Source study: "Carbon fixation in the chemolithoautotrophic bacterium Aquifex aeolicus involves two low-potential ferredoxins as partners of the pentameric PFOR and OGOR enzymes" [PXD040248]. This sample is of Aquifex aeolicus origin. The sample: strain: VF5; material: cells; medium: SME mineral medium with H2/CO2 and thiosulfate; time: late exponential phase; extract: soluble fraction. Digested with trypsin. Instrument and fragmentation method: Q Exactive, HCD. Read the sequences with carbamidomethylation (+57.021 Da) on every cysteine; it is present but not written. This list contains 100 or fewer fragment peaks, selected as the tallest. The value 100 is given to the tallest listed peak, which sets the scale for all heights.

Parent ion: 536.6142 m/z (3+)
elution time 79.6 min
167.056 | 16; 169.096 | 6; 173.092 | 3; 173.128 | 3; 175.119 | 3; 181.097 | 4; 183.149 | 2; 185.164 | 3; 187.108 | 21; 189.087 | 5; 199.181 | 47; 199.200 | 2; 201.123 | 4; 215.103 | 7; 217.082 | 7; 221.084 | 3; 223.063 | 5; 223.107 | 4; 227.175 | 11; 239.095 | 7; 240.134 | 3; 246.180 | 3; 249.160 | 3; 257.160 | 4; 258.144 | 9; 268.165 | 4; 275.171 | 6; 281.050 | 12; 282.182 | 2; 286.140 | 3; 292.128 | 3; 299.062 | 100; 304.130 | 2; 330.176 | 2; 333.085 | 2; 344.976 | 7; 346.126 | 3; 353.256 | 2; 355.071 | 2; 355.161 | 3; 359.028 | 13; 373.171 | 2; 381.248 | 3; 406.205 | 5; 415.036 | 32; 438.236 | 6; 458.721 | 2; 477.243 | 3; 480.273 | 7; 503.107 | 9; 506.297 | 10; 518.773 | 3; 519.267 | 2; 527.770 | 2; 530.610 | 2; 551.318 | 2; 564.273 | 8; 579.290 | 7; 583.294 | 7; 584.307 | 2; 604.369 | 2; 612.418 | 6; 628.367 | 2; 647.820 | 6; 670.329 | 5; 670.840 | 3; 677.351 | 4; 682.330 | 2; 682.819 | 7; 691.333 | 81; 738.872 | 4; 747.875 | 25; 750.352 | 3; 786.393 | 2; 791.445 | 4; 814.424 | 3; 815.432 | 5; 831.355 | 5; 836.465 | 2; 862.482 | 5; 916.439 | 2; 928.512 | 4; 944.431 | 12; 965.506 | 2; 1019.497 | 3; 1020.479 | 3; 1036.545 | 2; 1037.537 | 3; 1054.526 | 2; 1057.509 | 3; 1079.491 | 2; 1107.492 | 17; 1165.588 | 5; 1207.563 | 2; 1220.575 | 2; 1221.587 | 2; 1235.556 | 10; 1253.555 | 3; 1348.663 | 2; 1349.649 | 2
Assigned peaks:
275.171  y2 +QK
438.236  y3 +Y
551.318  y4 +L
836.465  y6 +RE
965.506  y7 +E
1036.545  y8 +A
518.773  y8(2+)
1165.588  y9 +E
583.294  y9(2+)
647.820  y10(2+) +E
691.333  y11(2+) +S
747.875  y12(2+) +L
227.175  b2 +LL
1057.509  b9
257.160  y2-H2O
258.144  y2-NH3
682.330  y11-H2O(2+)
682.819  y11-NH3(2+)
738.872  y12-H2O(2+)
199.181  a2
530.610  p-H2O(3+)
346.126  internal-SEE
Suggested sequence: LLSEEAERELYQK
Certainty: 99%
Formula: C70H114N18O25
Theoretical neutral mass: 1606.8203 Da
Intensity explained: 33%
Backbone bonds with an ion: 10 of 12
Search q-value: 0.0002
Source protein: Glycine--tRNA ligase beta subunit (glyS, O67898)
Location: 585-597
Observed mass: 1606.821 Da
Order taken from the database: R8-E9, Q12-K13
Probable co-eluting peptide: IPAVLGVM[Oxidation]TR [z=2] - y1 175.119, b3 282.182, b4 381.248, y5 579.290, y7 791.445, y8 862.482